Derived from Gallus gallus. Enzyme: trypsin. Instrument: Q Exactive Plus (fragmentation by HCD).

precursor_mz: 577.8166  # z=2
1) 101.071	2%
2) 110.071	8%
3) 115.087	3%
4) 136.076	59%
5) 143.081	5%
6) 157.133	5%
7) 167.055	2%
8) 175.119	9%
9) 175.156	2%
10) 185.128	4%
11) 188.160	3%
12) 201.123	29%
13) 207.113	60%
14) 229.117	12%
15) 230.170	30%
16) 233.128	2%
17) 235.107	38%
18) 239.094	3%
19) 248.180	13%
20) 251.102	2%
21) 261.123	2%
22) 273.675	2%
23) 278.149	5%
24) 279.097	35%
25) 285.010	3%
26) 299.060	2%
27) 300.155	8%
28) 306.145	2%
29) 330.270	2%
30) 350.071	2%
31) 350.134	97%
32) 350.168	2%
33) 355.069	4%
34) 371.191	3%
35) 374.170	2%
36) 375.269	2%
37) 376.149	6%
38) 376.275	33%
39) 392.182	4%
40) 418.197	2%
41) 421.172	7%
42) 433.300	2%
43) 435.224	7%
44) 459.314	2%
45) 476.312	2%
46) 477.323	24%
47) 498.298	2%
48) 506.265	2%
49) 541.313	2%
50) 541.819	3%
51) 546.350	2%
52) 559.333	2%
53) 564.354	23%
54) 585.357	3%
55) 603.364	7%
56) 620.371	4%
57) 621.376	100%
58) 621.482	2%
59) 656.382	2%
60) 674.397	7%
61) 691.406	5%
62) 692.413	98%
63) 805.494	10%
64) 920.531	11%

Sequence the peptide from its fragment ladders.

A neutral mass of 1153.619 Da follows from the precursor at m/z 577.8166 with charge 2+.

y series, reading in from the C-terminus, initial value water plus a proton (19.018):
y1 376.275: +357.257 = K(+229.16)
y2 477.323: +101.048 = T
y3 564.354: +87.031 = S
y4 621.376: +57.022 = G
y5 692.413: +71.037 = A
y6 805.494: +113.081 = L/I
y7 920.531: +115.037 = D
Subtract the last y ion from the whole peptide (MH+): 234.09 = a gap that fits A + Y, or F + S, or H + P (order open)

b ladder from the N-terminus, baseline proton = 1.007:
b2 235.107: +234.100 = a gap that fits A + Y, or F + S, or H + P (order open)
b3 350.134: +115.027 = D

The steps fix <gap 234.100>DLAGSTK[TMT6plex], where a mass stands for residues that they leave open. Each L may be isoleucine.

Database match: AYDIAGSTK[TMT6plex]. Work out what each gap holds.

Gap 234.100 -> AY (234.100)
Peptide mass: 1153.618 Da (calculated).

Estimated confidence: 99%
Peak assignments:
m/z 136.08: Imm-Y
m/z 157.13: int. IA-CO
m/z 185.13: int. IA
m/z 201.12: int. DI-CO
m/z 207.11: a2
m/z 229.12: int. DI
m/z 230.17: cleaved tag
m/z 235.11: b2
m/z 251.10: int. YD-CO
m/z 279.10: int. YD
m/z 300.16: int. DIA
m/z 350.13: b3
m/z 376.28: y1
m/z 392.18: int. YDI
m/z 459.31: y2-H2O
m/z 477.32: y2
m/z 546.35: y3-H2O
m/z 564.35: y3
m/z 603.36: y4-H2O
m/z 621.38: y4
m/z 674.40: y5-H2O
m/z 692.41: y5
m/z 805.49: y6
m/z 920.53: y7